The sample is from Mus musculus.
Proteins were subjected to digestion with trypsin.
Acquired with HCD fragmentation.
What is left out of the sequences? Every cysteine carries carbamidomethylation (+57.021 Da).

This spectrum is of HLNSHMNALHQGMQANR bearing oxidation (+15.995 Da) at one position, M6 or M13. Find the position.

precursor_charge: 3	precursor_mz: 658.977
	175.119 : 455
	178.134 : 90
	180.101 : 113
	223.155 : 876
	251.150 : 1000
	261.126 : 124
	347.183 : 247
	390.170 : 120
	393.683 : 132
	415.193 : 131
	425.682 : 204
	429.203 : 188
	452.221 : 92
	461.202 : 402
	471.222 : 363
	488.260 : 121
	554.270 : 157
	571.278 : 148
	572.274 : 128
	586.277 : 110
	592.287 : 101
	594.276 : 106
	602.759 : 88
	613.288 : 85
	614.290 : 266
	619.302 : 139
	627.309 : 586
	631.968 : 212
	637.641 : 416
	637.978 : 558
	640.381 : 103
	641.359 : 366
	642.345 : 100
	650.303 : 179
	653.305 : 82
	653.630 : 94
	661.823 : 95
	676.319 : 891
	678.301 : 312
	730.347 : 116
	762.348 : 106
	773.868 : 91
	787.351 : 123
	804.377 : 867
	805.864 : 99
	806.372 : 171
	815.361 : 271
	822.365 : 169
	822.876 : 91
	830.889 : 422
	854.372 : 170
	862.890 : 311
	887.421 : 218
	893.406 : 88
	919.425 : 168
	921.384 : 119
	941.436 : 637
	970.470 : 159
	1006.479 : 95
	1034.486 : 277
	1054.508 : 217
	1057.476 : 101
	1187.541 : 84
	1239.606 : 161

The modification is on M6: HLNSHM(+15.99)NALHQGMQANR. What is seen for y6 at 676.319, y7 at 804.377 and y8 at 941.436 fits M6 and does not fit M13.

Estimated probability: 99%
Annotation: 175.119 (y1), 223.155 (a2), 251.150 (b2), 347.183 (b3-H2O), 425.682 (b7(2+)), 452.221 (b4), 461.202 (b8(2+)), 471.222 (y8(2+)), 488.260 (y4), 571.278 (b5-H2O), 586.277 (b10(2+)), 613.288 (y16(3+)), 619.302 (y5), 637.641 (prec-CH4SO(3+)), 637.978 (prec-CH4SO(3+) iso1), 650.303 (b11(2+)), 653.305 (prec-NH3(3+)), 676.319 (y6), 730.347 (y13-CH4SO(2+)), 762.348 (y13(2+)), 773.868 (y14-CH4SO(2+)), 787.351 (y7-NH3), 804.377 (y7), 805.864 (y14(2+)), 806.372 (y14(2+) iso1), 830.889 (y15-CH4SO(2+)), 854.372 (y15-NH3(2+)), 862.890 (y15(2+)), 893.406 (a8), 919.425 (y16(2+)), 921.384 (b8), 941.436 (y8), 1034.486 (b9), 1054.508 (y9), 1239.606 (y11)